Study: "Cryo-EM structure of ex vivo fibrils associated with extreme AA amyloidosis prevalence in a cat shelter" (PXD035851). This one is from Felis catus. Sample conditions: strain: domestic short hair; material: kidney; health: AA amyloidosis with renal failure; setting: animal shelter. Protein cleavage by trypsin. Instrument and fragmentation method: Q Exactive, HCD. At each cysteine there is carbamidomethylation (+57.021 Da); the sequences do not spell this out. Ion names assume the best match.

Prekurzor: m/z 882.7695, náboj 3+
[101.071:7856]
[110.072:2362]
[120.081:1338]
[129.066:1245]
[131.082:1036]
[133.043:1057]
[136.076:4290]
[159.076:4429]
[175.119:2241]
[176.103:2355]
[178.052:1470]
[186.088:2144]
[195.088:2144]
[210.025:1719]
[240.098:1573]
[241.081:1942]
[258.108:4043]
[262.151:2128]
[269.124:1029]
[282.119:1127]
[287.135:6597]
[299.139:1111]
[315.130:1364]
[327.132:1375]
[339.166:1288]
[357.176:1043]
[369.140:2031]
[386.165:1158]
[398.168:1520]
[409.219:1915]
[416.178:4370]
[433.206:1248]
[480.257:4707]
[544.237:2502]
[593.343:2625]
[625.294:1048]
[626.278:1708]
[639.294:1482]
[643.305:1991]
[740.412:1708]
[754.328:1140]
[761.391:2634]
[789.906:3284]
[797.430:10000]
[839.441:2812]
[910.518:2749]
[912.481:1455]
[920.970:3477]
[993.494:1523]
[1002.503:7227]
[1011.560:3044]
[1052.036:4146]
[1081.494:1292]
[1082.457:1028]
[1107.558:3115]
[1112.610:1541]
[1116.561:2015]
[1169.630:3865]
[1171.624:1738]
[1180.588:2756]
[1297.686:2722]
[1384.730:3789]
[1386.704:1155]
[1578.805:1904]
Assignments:
y_1 +R 175.119
y_2 +S 262.151
y_3 +F 409.219
y_4 +A 480.257
y_5 +I 593.343
y_6 +F 740.412
y_7 +G 797.430
y_8 +I 910.518
y_9 +T 1011.560
y_10 +T 1112.610
y_11 +G 1169.630
y_12 +Q 1297.686
y_13 +S 1384.730
y_14++ +H 761.391
y_15 +G 1578.805
y_15++ 789.906
y_16++ +V 839.441
y_17++ +Y 920.970
y_18++ +Y 1002.503
y_19++ +V 1052.036
y_21++ +EQ 1180.588
b_2 +TG 159.076
b_3 +Q 287.135
b_4 +E 416.178
b_5 +Q 544.237
b_6 +V 643.305
y_18-H2O++ 993.494
y_20-NH3++ 1107.558
b_3-H2O 269.124
b_4-H2O 398.168
b_6-H2O 625.294
b_6-NH3 626.278
a_2 131.082
int(GQ) 186.088
int(GH) 195.088
int(QE-H2O) 240.098
int(QE) 258.108
int(GHS) 282.119
int(YY-CO) 299.139
int(GQE) 315.130
int(YY) 327.132
int(EQV-H2O) 339.166
int(EQV) 357.176
int(QEQ) 386.165
imm. Q 101.071
imm. H 110.072
imm. F 120.081
imm. Y 136.076
Best match: TGQEQVYYVGHSQGTTIGFIAFSR, 99%
Formula: C119H176N32O37; Intensity explained: 85%; Backbone bonds with an ion: 22 of 23; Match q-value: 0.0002; Species: Felis catus; Order not shown by the fragments: T1-G2